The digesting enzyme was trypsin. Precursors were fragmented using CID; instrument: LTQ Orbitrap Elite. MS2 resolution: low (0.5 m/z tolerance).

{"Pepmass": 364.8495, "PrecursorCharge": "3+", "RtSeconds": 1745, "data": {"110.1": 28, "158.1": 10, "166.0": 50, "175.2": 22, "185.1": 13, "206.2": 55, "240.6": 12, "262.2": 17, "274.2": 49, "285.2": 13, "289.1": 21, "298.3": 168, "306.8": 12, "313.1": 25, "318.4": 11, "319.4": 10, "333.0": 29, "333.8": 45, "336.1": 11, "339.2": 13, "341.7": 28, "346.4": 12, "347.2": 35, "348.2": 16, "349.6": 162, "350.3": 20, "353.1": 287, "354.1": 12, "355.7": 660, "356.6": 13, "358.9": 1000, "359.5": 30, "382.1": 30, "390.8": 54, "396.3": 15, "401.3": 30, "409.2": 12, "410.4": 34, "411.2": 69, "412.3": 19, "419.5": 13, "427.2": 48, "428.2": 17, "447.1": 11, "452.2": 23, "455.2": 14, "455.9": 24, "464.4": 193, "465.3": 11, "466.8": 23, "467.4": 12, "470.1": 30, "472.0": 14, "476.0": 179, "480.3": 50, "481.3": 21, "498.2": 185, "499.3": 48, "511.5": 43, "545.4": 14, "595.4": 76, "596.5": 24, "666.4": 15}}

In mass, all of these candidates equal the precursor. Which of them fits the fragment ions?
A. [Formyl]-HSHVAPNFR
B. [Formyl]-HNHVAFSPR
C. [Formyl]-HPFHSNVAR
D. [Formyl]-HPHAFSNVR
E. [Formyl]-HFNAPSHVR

E, peptide [Formyl]-HFNAPSHVR.

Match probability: 90%
Peaks accounted for: 175.2: y1, 274.2: y2, 411.2: y3, 333.8: y6²⁺, 390.8: y7²⁺, 464.4: y8²⁺, 166.0: b1, 313.1: b2, 427.2: b3, 341.7: b6²⁺, 298.3: b5²⁺ or y5²⁺, 498.2: b4 or y4, 358.9: parent-H2O³⁺, 110.1: imm. H, 412.3: y3 13C, 428.2: b3 13C